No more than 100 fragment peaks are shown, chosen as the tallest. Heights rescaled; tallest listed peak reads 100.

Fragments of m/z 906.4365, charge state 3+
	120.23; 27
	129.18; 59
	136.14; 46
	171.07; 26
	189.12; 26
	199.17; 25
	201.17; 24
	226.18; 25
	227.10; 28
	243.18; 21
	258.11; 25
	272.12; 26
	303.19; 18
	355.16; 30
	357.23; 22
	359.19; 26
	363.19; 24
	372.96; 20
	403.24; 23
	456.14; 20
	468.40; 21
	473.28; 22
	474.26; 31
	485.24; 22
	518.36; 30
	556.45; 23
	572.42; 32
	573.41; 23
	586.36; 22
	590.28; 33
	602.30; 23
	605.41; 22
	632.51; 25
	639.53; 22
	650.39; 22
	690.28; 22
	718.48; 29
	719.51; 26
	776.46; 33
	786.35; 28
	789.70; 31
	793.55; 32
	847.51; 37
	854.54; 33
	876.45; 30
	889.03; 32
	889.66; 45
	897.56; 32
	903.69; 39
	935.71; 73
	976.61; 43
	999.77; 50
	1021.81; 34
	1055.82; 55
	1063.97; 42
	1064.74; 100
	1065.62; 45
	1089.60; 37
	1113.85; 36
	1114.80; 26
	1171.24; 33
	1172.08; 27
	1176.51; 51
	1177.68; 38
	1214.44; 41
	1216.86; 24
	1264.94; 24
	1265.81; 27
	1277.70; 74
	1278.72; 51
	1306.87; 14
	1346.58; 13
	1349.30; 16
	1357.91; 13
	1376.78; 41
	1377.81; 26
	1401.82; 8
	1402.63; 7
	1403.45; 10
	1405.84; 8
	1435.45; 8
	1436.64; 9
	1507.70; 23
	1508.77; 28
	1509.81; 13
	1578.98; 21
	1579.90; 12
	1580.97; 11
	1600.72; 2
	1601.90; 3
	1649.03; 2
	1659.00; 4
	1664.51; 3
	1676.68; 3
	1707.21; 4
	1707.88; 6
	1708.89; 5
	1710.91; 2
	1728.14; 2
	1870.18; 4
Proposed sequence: TSTSNVEQYQAMVTSLEESLNKEK selected as M+1 - 55%; alternatively TSTSNVEQYQ[Deamidated]AMVTSLEESLNKEK - 30%
Either deamidation, or the instrument picked a heavier isotope.
Source protein: Nucleoprotein TPR (TPR, P12270) | Protein positions: 957-980
Ions assigned (best match): 518.36 (y4), 718.48 (y6), 847.51 (y7), 976.61 (y8), 1089.60 (y9), 1176.51 (y10), 1277.70 (y11), 639.53 (y11^2+), 1376.78 (y12), 1507.70 (y13), 1578.98 (y14), 789.70 (y14^2+), 999.77 (y17^2+), 1063.97 (y18^2+), 1113.85 (y19^2+), 1214.44 (y21^2+), 1264.94 (y22^2+), 189.12 (b2), 590.28 (b6), 605.41 (b11^2+), 129.18 (y1-H2O), 258.11 (y2-H2O), 171.07 (b2-H2O), 272.12 (b3-H2O), 359.19 (b4-H2O), 473.28 (b5-H2O), 474.26 (b5-NH3), 935.71 (y16^2+ or b17^2+), 136.14 (Y immonium), 1177.68 (y10 iso1), 1278.72 (y11 iso1), 1377.81 (y12 iso1), 1579.90 (y14 iso1)

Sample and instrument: Sample organism: Homo sapiens. Recorded for this sample: strain: HEK293T; material: cells; extract: GFP-Trap immunoprecipitate, on-bead tryptic digest. Peptides were produced with trypsin as the protease. Recorded with HCD fragmentation (instrument: Orbitrap Fusion). Low-resolution MS/MS; allow 0.5 m/z on fragment masses.